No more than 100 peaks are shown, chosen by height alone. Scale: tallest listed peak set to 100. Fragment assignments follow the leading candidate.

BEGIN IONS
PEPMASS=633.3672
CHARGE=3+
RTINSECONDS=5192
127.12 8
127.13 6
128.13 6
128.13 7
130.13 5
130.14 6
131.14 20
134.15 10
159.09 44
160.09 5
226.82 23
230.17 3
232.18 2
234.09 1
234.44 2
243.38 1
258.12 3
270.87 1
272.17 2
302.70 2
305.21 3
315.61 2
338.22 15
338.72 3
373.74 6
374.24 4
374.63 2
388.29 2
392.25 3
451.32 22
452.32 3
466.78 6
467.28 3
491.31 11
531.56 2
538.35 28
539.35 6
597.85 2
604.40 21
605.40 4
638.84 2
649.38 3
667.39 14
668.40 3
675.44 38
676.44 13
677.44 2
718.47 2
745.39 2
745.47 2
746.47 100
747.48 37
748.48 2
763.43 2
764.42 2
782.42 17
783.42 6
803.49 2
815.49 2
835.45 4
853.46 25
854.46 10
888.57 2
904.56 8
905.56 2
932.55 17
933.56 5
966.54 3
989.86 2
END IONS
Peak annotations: b5 746.47, imm W 159.09, b4 675.44, b5 isotope 747.48, y2 538.35, y5 853.46, y1 451.32, b3 604.40, reporter 131.14, y4 782.42, b6 932.55, y3 667.39, b4 isotope 676.44, b2 491.31, y5 isotope 854.46, reporter 134.15, reporter 127.12, a6 904.56, reporter 128.13, reporter 130.14, y4 isotope 783.42, reporter 127.13, y2 isotope 539.35, reporter 128.13, reporter 130.13, imm W isotope 160.09, b6 isotope 933.56, y5-H2O 835.45, b3 isotope 605.40, y1 isotope 452.32, y3-H2O 649.38, whole tag 305.21, b1 392.25, int. AW 258.12, y6 966.54, y3 isotope 668.40, a6 isotope 905.56, b5 2nd isotope 748.48, a5 718.47, b4 2nd isotope 677.44
Candidates, best first: {"[TMTpro]-SVLAAWIADESK[TMTpro]": "99%"}
Calculated mass: 1897.0806 Da | Precursor error: -0.4 ppm | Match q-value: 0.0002

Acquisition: Proteolysis: trypsin. Acquisition instrument: Orbitrap Fusion Lumos.